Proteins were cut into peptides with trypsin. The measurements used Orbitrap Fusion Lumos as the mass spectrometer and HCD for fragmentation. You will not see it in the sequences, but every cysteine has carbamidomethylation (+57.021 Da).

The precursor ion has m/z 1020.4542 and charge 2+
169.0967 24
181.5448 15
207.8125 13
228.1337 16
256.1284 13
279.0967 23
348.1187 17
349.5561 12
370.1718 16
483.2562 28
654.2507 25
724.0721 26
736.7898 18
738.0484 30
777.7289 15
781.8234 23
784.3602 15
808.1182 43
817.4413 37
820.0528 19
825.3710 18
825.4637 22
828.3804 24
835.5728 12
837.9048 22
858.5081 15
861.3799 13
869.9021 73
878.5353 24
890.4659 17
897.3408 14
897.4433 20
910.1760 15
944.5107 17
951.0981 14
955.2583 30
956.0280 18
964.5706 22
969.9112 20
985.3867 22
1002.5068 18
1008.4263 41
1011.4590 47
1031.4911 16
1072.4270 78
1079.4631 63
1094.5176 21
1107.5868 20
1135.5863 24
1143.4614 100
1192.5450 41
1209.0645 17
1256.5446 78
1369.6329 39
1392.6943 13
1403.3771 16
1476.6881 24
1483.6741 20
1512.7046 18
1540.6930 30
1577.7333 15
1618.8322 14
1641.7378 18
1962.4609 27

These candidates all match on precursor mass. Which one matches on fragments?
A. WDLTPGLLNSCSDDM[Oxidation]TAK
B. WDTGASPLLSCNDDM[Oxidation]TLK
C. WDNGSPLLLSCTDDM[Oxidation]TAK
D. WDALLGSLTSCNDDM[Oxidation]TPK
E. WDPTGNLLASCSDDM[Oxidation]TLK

E, namely WDPTGNLLASCSDDM[Oxidation]TLK.

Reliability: 0.99
Peak annotations:
| m/z | ion |
|---|---|
| 825.3710 | y7 |
| 985.3867 | y8 |
| 1072.4270 | y9 |
| 1143.4614 | y10 |
| 1256.5446 | y11 |
| 1369.6329 | y12 |
| 1483.6741 | y13 |
| 1540.6930 | y14 |
| 1641.7378 | y15 |
| 869.9021 | y16 2+ |
| 784.3602 | b7 |
| 897.4433 | b8 |
| 1008.4263 | y9-CH4SO |
| 1079.4631 | y10-CH4SO |
| 1192.5450 | y11-CH4SO |
| 1476.6881 | y14-CH4SO |
| 1577.7333 | y15-CH4SO |
| 837.9048 | y16-CH4SO 2+ |
| 861.3799 | y16-NH3 2+ |
| 654.2507 | b6-NH3 |
| 256.1284 | int PTG |
| 370.1718 | int PTGN |
| 483.2562 | int PTGNL |